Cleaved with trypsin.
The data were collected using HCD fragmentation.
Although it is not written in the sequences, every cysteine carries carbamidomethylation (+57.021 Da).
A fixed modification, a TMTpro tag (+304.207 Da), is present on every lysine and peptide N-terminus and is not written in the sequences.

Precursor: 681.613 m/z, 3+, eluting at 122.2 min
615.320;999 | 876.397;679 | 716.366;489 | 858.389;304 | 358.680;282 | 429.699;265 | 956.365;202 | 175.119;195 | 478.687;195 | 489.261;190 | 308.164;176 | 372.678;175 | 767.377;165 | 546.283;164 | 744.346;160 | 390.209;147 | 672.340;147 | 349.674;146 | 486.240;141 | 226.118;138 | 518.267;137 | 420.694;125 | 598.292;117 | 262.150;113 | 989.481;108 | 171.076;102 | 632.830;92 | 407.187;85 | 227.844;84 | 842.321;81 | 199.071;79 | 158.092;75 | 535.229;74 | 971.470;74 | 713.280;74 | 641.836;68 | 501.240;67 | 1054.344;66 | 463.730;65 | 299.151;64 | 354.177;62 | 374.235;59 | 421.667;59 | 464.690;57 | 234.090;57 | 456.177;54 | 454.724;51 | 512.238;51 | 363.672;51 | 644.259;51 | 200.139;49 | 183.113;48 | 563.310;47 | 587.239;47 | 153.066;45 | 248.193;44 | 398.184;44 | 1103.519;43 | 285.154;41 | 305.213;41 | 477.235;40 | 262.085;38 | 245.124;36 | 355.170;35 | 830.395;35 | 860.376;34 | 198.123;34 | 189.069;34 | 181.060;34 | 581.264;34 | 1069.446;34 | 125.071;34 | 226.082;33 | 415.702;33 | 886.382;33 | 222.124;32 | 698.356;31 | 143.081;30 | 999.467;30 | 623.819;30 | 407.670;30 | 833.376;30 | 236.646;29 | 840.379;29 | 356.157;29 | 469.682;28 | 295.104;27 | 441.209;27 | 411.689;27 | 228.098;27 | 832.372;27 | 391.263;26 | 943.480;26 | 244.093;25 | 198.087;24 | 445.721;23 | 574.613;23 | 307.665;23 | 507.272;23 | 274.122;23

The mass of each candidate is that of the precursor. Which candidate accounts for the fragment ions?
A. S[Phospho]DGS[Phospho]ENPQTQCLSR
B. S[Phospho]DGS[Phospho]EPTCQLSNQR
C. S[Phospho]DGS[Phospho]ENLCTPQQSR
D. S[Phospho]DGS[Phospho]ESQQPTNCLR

Candidate C: S[Phospho]DGS[Phospho]ENLCTPQQSR.

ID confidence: 99%
Interpreted peaks:
175.119: y1
262.150: y2
390.209: y3
518.267: y4
615.320: y5
308.164: y5(2+)
716.366: y6
876.397: y7
989.481: y8
1103.519: y9
587.239: b2
644.259: b3
1054.344: b6
158.092: y1-NH3
245.124: y2-NH3
501.240: y4-NH3
598.292: y5-NH3
698.356: y6-H2O
858.389: y7-H2O
429.699: y7-H2O(2+)
971.470: y8-H2O
486.240: y8-H2O(2+)
489.261: b2-H3PO4
546.283: b3-H3PO4
713.280: b4-H3PO4
842.321: b5-H3PO4
956.365: b6-H3PO4
1069.446: b7-H3PO4
198.123: int. PQ-CO
226.082: int. EN-H2O
226.118: int. PQ
234.090: int. CT-CO
244.093: int. EN
262.085: int. CT
274.122: int. LC
354.177: int. PQQ
441.209: int. PQQS
305.213: cleaved tag